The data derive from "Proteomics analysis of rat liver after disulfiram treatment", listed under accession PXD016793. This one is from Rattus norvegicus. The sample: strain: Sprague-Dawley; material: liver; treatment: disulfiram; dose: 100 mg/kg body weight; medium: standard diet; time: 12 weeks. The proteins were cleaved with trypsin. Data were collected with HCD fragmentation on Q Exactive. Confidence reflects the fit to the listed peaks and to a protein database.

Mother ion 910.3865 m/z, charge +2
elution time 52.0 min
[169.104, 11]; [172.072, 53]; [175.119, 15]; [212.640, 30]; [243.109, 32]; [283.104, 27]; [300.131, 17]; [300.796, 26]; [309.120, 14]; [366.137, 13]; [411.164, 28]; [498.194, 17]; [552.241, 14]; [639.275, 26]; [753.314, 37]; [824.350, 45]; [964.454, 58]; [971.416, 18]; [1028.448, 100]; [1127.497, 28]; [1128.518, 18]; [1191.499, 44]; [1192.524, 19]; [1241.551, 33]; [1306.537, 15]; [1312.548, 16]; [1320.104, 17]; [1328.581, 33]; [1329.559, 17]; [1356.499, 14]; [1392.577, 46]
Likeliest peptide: GNAGQSNYGFANSTM[Oxidation]ER
Match probability: 0.99
Precursor mass error: -0.4 ppm | Explained intensity: 66% | Backbone bonds with an ion: 12 of 16 | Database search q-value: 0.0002 | Order taken from the database: G1-N2, S6-N7, T14-E16
Peak identities: 175.119 is y1, 552.241 is y4, 639.275 is y5, 753.314 is y6, 824.350 is y7, 971.416 is y8, 1028.448 is y9, 1191.499 is y10, 1392.577 is y12, 172.072 is b2, 243.109 is b3, 300.131 is b4, 1241.551 is y11-CH4SO, 1328.581 is y12-CH4SO, 283.104 is b4-NH3, 411.164 is b5-NH3, 498.194 is b6-NH3